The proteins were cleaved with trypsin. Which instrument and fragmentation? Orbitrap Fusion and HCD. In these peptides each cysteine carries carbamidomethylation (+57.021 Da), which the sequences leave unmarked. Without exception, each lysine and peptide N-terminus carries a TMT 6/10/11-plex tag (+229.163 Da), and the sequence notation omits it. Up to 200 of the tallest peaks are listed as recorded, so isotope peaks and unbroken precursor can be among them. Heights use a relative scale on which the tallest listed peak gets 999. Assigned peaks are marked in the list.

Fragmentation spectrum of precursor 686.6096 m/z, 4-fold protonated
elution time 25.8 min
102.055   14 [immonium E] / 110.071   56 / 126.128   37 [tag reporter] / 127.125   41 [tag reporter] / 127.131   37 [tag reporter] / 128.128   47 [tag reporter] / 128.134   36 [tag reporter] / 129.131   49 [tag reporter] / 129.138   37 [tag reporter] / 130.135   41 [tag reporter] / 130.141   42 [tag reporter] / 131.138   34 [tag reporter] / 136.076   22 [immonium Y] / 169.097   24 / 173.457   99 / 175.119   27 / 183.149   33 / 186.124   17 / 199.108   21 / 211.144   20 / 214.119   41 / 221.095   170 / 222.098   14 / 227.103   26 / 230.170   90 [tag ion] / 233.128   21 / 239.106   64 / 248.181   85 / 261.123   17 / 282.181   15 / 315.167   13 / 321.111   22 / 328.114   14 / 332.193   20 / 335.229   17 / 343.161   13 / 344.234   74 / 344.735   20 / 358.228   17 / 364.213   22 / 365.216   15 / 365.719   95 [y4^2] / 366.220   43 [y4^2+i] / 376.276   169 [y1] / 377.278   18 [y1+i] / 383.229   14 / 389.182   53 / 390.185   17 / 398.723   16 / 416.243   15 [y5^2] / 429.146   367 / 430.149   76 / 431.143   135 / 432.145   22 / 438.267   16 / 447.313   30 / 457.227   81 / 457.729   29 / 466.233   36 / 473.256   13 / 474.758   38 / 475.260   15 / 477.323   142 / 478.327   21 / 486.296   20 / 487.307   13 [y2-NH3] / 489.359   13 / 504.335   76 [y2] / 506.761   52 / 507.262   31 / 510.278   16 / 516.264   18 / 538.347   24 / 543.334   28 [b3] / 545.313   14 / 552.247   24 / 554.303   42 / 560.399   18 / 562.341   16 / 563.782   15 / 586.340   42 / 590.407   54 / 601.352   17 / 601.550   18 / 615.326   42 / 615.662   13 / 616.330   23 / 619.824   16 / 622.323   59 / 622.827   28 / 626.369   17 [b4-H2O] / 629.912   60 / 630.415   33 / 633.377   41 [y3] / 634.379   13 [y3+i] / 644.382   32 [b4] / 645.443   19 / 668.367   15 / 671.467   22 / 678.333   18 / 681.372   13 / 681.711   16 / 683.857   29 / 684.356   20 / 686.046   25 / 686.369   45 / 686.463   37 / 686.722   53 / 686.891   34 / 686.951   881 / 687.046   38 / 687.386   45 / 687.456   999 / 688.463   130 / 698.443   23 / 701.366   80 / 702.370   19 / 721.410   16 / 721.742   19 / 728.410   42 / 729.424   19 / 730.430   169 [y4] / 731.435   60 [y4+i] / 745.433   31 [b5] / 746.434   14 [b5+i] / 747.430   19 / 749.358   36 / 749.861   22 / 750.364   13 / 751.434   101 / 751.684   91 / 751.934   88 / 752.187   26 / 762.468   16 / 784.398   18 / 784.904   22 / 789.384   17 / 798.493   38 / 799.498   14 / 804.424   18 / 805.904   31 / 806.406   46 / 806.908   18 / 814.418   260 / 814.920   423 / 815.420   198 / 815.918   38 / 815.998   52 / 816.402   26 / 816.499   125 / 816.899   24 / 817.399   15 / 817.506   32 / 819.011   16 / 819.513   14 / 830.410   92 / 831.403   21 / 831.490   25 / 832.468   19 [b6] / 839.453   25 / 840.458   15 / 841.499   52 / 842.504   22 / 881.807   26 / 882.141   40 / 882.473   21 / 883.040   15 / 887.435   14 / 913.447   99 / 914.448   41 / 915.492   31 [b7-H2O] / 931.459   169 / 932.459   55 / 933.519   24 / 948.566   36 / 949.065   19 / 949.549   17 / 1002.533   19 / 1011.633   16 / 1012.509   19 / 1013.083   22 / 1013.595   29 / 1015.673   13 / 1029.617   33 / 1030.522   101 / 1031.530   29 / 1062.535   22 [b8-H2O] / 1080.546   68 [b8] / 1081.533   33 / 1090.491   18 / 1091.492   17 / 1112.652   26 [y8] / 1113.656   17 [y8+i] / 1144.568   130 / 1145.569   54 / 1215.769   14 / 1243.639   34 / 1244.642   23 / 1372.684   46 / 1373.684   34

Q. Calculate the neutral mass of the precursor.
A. That works out to 2742.409 Da: (m/z − 1.00728) × 4.

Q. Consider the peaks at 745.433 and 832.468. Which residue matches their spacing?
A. The two peaks differ by 87.035; this matches serine (S), residue mass 87.032.

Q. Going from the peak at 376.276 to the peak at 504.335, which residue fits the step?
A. Gap of 128.059 observed, consistent with residue mass 128.059 for glutamine (Q).

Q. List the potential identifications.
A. {"ELATTSTM(+15.99)PYQYPALTPEQK": 0.99}